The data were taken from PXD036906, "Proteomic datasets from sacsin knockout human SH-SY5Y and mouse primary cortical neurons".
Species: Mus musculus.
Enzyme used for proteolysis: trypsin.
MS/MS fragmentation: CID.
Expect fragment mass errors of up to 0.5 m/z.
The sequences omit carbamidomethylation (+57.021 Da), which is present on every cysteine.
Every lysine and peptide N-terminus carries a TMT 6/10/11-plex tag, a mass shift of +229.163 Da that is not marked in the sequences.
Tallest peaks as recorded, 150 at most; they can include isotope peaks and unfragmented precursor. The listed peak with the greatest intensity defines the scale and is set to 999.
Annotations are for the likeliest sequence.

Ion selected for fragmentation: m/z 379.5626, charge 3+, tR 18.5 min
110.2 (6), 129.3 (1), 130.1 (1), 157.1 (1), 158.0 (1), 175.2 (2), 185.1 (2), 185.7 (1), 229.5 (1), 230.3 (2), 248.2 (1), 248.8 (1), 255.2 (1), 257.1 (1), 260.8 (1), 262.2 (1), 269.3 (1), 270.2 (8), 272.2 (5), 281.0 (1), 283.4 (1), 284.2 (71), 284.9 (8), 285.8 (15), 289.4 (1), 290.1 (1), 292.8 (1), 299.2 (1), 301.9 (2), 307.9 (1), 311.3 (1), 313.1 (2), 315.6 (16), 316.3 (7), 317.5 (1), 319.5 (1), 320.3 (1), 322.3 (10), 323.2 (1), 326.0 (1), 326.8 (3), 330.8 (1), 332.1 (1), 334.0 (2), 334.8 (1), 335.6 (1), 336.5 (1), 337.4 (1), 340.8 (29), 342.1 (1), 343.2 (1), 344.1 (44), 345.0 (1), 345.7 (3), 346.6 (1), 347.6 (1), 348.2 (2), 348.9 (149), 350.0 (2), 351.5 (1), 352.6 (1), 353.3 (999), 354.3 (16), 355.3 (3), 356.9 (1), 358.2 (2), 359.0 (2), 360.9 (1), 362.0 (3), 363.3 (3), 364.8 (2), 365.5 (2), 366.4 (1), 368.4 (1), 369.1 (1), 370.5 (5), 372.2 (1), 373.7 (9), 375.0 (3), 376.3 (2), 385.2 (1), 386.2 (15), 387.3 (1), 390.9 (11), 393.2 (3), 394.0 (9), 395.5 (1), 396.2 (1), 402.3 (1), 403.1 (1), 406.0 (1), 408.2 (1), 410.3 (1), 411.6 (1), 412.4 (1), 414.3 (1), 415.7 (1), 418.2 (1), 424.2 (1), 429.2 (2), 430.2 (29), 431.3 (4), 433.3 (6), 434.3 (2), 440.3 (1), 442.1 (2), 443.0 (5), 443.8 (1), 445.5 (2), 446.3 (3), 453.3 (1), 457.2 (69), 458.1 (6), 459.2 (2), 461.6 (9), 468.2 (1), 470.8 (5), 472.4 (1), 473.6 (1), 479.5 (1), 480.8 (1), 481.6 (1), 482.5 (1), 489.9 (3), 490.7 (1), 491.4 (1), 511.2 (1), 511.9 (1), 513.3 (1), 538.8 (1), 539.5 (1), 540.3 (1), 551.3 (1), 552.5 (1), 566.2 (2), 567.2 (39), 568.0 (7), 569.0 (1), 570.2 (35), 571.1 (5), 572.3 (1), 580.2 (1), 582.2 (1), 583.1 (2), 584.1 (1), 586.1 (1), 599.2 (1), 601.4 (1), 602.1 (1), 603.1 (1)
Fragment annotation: y4 = 457.2; y5 = 570.2; b2 = 430.2; b3 = 567.2; b3²⁺ = 284.2; b4²⁺ = 340.8; b2+i = 431.3; y4+i = 458.1; b3+i = 568.0; y5+i = 571.1
ID: TVHIANPR
ID confidence: high
Mods: only the fixed ones | Formula: C47[13C]4H86N15[15N]O13 | Theoretical neutral mass: 1135.6665 Da | Bonds covered: 3 of 7 | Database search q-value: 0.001 | Order not shown by the fragments: T1-V2, A5-R8